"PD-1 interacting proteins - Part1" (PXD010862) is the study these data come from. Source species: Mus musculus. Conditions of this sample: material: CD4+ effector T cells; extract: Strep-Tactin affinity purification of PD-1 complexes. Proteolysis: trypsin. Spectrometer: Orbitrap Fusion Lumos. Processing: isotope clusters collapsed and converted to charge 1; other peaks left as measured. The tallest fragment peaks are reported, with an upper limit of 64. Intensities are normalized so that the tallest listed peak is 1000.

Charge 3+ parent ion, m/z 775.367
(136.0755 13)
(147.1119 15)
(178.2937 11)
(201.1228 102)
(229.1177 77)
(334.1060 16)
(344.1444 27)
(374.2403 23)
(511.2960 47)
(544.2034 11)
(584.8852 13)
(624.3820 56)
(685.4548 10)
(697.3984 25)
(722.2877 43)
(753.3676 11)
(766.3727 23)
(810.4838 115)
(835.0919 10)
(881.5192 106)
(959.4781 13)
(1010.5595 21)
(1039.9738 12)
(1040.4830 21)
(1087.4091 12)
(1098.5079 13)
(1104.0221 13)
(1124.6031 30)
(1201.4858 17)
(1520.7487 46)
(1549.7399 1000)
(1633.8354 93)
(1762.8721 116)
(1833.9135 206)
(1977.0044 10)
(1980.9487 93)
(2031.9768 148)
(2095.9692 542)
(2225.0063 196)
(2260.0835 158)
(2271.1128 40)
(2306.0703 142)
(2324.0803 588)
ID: none found